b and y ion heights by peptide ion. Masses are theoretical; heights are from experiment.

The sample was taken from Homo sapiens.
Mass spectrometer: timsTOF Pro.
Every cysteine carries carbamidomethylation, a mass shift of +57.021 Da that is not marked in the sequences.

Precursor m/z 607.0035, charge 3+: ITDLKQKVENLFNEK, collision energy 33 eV
m/z:276.155 | height:91 | ann:y(2); m/z:390.198 | height:100 | ann:y(3); m/z:537.267 | height:45 | ann:y(4); m/z:624.833 | height:9 | ann:y(10)^2; m/z:650.351 | height:34 | ann:y(5)
m/z:715.406 | height:34 | ann:b(12)^2; m/z:764.394 | height:64 | ann:y(6); m/z:802.936 | height:92 | ann:y(13)^2; m/z:853.460 | height:65 | ann:y(14)^2; m/z:893.436 | height:39 | ann:y(7)
m/z:1120.600 | height:19 | ann:y(9); m/z:1248.658 | height:42 | ann:y(10)

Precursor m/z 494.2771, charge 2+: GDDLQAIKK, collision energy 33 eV
m/z:275.208 | height:49 | ann:y(2); m/z:288.083 | height:100 | ann:b(3); m/z:388.292 | height:31 | ann:y(3); m/z:459.329 | height:54 | ann:y(4); m/z:587.388 | height:52 | ann:y(5)
m/z:700.472 | height:7 | ann:y(6); m/z:713.346 | height:27 | ann:b(7); m/z:815.499 | height:27 | ann:y(7)

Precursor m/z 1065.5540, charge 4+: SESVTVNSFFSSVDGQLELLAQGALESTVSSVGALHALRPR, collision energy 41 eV
m/z:403.182 | height:94 | ann:b(4); m/z:504.230 | height:65 | ann:b(5); m/z:603.298 | height:92 | ann:b(6); m/z:732.426 | height:29 | ann:y(14)^2; m/z:804.373 | height:63 | ann:b(8)
m/z:840.463 | height:16 | ann:y(16)^2; m/z:961.034 | height:82 | ann:y(19)^2; m/z:1025.064 | height:68 | ann:y(20)^2; m/z:1060.582 | height:82 | ann:y(21)^2; m/z:1117.124 | height:100 | ann:y(22)^2
m/z:1173.666 | height:51 | ann:y(23)^2; m/z:1238.188 | height:66 | ann:y(24)^2; m/z:1294.730 | height:47 | ann:y(25)^2

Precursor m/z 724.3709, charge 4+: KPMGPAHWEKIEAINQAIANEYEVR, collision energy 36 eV
m/z:581.795 | height:66 | ann:b(10)^2; m/z:582.307 | height:65 | ann:b(6); m/z:596.801 | height:18 | ann:y(10)^2; m/z:738.377 | height:100 | ann:b(13)^2; m/z:809.379 | height:38 | ann:y(6)
m/z:810.405 | height:89 | ann:y(14)^2; m/z:880.416 | height:53 | ann:y(7); m/z:951.488 | height:41 | ann:b(17)^2; m/z:993.500 | height:54 | ann:y(8); m/z:1034.488 | height:41 | ann:b(9)
m/z:1064.537 | height:57 | ann:y(9); m/z:1306.639 | height:47 | ann:y(11)

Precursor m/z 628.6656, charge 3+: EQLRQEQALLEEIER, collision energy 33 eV
m/z:258.108 | height:47 | ann:b(2); m/z:451.253 | height:4 | ann:y(7)^2; m/z:456.730 | height:100 | ann:b(7)^2; m/z:492.249 | height:45 | ann:b(8)^2; m/z:527.294 | height:33 | ann:b(4)
m/z:546.288 | height:30 | ann:y(4); m/z:548.791 | height:47 | ann:b(9)^2; m/z:655.352 | height:22 | ann:b(5); m/z:675.331 | height:39 | ann:y(5); m/z:757.402 | height:47 | ann:y(12)^2
m/z:784.395 | height:33 | ann:b(6); m/z:788.415 | height:30 | ann:y(6); m/z:813.944 | height:41 | ann:y(13)^2; m/z:901.499 | height:28 | ann:y(7); m/z:972.536 | height:34 | ann:y(8)
m/z:983.490 | height:16 | ann:b(8); m/z:1096.575 | height:23 | ann:b(9)